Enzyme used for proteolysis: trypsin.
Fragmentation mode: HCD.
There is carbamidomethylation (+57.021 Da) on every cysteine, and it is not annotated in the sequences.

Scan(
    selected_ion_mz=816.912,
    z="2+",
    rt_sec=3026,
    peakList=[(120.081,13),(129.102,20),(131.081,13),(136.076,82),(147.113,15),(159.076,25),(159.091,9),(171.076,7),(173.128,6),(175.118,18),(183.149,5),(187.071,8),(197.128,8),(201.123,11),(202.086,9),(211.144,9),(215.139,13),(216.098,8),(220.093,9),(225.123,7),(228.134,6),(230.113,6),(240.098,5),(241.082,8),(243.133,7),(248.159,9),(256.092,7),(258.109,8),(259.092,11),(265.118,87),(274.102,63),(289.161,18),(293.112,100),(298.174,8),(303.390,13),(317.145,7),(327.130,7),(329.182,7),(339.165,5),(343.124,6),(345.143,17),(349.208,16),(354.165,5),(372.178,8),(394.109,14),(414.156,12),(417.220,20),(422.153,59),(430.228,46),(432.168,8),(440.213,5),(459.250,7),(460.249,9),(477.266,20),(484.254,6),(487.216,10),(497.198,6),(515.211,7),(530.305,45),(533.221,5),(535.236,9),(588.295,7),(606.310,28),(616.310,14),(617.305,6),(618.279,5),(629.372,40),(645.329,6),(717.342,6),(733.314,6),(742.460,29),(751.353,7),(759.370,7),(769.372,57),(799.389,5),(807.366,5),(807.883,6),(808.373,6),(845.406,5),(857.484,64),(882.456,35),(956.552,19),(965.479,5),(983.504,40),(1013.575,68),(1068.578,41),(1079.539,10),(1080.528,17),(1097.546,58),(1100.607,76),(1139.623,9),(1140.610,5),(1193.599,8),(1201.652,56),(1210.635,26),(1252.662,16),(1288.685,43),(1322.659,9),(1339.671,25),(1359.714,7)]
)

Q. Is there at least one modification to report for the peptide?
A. Modifications to report: none.

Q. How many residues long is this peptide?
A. The peptide is 16 residues long.

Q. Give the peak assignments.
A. y10 at 1100.61, y9 at 1013.58, y7 at 857.48, b3 at 274.10, y11 at 1201.65, y4 at 530.31, y12 at 1288.69, y5 at 629.37, y6 at 742.46, b2 at 159.08, y3 at 417.22, y8 at 956.55, y2 at 289.16, y1 at 175.12, b4 at 345.14, a2 at 131.08, b5-H2O at 414.16, b5 at 432.17, ADA internal at 258.11, b4-H2O at 327.13, a4 at 317.15, b3-H2O at 256.09, y13 at 1359.71, b6-H2O at 515.21, b6 at 533.22

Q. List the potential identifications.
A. SADASTSGVDIVLQNR (prob. 99%)

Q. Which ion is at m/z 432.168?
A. Peak at m/z 432.168, assigned b5: the first 5 residues (SADAS), charge 1+.

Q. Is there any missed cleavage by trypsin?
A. Missed sites: 0.